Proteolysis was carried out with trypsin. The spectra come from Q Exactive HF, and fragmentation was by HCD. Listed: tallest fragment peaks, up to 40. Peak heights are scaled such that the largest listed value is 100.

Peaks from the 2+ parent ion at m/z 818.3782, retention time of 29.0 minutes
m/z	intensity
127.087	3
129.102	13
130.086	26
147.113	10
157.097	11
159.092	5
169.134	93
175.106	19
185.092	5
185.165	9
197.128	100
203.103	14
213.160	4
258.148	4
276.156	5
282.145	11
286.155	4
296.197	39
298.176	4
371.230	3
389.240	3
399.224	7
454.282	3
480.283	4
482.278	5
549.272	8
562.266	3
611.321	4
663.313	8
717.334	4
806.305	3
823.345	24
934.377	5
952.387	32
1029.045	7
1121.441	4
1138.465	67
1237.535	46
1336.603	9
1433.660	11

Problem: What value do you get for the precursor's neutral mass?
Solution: Neutral mass: 1634.742 Da; formula: (m/z − 1.00728) × 2.

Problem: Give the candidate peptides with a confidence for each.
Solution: TTPVVWEC[Carbamidomethyl]NC[Carbamidomethyl]LEK
How sure: 0.99

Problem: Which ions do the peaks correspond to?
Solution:
  129.102 y1-H2O+
  130.086 y1-NH3+
  147.113 y1+
  159.092 W immonium
  169.134 internal PV-CO
  175.106 a2+
  185.092 b2-H2O+
  197.128 internal PV
  203.103 b2+
  258.148 y2-H2O+
  276.156 y2+
  282.145 b3-H2O+
  286.155 internal VW
  296.197 internal PVV
  298.176 internal TPV
  371.230 y3-H2O+
  389.240 y3+
  399.224 b4+
  480.283 b5-H2O+
  482.278 internal PVVW
  549.272 y4+
  611.321 internal PVVWE
  663.313 y5+
  717.334 y11++
  823.345 y6+
  934.377 y7-H2O+
  952.387 y7+
  1121.441 y8-NH3+
  1138.465 y8+
  1237.535 y9+
  1336.603 y10+
  1433.660 y11+